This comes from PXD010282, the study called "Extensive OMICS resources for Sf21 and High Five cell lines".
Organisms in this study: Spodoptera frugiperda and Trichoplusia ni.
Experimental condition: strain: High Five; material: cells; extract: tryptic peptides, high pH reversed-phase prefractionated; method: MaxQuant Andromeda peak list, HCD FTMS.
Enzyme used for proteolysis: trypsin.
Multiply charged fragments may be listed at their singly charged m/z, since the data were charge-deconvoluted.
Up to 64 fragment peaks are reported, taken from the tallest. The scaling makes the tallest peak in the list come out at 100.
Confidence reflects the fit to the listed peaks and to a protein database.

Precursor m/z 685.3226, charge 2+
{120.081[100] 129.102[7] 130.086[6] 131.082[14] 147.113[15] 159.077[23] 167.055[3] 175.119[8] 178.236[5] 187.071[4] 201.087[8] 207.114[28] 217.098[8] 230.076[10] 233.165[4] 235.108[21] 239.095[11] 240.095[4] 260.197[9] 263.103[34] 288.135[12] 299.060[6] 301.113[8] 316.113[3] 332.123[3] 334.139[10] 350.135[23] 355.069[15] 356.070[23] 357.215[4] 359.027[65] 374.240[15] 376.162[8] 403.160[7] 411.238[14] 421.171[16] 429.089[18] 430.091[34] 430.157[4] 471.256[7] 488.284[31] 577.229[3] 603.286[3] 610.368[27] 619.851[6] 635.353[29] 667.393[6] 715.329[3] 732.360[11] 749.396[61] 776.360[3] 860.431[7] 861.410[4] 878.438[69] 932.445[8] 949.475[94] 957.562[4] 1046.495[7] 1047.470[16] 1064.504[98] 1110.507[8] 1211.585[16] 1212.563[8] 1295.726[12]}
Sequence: ASFDAENFNNLK (prob. 0.99)
Modifications: none | Calculated mass: 1368.6310 Da | Precursor mass error: -0.3 ppm | Intensity explained: 71% | Source protein: DNA-directed RNA polymerase subunit (LOC113496645, A0A7E5VTQ2) | Position in protein: 37-48 | Observed mass: 1368.631 Da
Peaks accounted for: 120.081 immonium F, 129.102 y1-H2O, 130.086 y1-NH3, 131.082 a2, 147.113 y1, 159.077 b2, 187.071 internal DA, 201.087 internal AE, 207.114 internal SF-CO, 217.098 internal SF-H2O, 235.108 internal SF, 260.197 y2, 263.103 internal FD, 288.135 b3-H2O, 316.113 internal DAE, 332.123 internal SFD-H2O, 334.139 internal FDA, 350.135 internal SFD, 357.215 y3-NH3, 374.240 y3, 376.162 internal NFN, 403.160 b4-H2O, 421.171 b4, 430.157 internal DAEN, 471.256 y4-NH3, 488.284 y4, 635.353 y5, 749.396 y6, 860.431 y7-H2O, 861.410 y7-NH3, 878.438 y7, 932.445 y8-NH3, 949.475 y8, 1046.495 y9-H2O, 1047.470 y9-NH3, 1064.504 y9